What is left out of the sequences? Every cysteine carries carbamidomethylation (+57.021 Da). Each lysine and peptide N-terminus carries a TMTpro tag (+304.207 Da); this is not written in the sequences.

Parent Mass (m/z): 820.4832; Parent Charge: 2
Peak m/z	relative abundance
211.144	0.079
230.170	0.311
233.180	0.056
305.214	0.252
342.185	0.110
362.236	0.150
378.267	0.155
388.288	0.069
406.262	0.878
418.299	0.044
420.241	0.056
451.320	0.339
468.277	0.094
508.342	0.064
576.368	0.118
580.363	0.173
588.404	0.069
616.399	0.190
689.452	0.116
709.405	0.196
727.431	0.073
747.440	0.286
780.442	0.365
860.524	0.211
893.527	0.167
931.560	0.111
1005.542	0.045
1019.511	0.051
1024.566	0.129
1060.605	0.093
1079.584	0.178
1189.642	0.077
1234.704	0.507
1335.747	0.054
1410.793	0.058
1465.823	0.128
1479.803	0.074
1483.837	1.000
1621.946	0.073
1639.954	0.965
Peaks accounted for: 211.144 = int(PL), 305.214 = whole tag, 342.185 = int(PLM), 378.267 = a1+, 406.262 = b1+, 451.320 = y1+, 580.363 = y2+, 588.404 = a3+, 616.399 = b3+, 709.405 = y3+, 747.440 = b4+, 780.442 = y4+, 860.524 = b5+, 893.527 = y5+, 931.560 = b6+, 1024.566 = y6+, 1060.605 = b7+, 1189.642 = b8+, 1234.704 = y8+, 1639.954 = prec+
Call: TPLMIAEEK, probability 99%
Backbone bonds with an ion: 7 of 8; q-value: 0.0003; Protein's organism: Python bivittatus; Neutral mass: 1638.952 Da

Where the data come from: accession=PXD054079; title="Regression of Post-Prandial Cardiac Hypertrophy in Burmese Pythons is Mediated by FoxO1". Organism: Python bivittatus. Conditions of this sample: material: heart ventricle tissue; mixed: pooled feeding timepoints (TMT multiplex). The peptides come from proteins digested with trypsin. MS/MS acquired on Q Exactive HF-X. These are deconvoluted peaks, so an ion of higher charge, the precursor included, can appear at its 1+ m/z.